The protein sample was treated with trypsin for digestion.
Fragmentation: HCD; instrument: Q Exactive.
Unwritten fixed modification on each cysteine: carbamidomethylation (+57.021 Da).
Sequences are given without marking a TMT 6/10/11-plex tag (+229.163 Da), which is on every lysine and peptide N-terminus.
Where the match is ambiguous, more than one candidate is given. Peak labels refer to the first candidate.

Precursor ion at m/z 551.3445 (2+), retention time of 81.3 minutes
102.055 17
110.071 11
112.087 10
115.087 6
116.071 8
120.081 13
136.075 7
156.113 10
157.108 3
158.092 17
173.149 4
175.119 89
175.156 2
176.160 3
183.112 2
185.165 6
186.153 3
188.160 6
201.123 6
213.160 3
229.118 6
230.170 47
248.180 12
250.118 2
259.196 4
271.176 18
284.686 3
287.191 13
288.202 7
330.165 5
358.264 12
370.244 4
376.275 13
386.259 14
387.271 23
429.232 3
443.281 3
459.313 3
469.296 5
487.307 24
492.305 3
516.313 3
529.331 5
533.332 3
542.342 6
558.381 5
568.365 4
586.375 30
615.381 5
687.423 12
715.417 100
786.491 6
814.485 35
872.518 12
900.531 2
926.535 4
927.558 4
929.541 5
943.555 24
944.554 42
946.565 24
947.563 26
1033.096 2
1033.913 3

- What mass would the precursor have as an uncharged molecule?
  1100.674 Da, where the mass equals 2 times (m/z − 1.00728).

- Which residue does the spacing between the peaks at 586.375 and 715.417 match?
  A difference of 129.042 is observed; it matches glutamate (E), residue mass 129.043.

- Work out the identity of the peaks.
  175.12 is y1 | 288.20 is y2 | 387.27 is y3 | 516.31 is y4 | 615.38 is y5 | 287.19 is b1 | 386.26 is b2 | 487.31 is b3 | 586.38 is b4 | 715.42 is b5 | 814.49 is b6 | 157.11 is y1-H2O | 158.09 is y1-NH3 | 271.18 is y2-NH3 | 370.24 is y3-NH3 | 469.30 is b3-H2O | 568.37 is b4-H2O | 259.20 is a1 | 358.26 is a2 | 459.31 is a3 | 558.38 is a4 | 687.42 is a5 | 786.49 is a6 | 542.34 is prec-H2O++ | 183.11 is int VT-H2O | 185.17 is int VI-CO | 201.12 is int VT | 213.16 is int VI | 229.12 is int VE | 330.17 is int TVE | 429.23 is int VTVE | 102.06 is imm. E | 112.09 is imm. R-NH3 | 230.17 is whole tag

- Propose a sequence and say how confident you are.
  1. GVTVEVIR - 99%

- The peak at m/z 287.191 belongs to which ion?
  m/z 287.191 = b1; the first residue (G), charge 1+.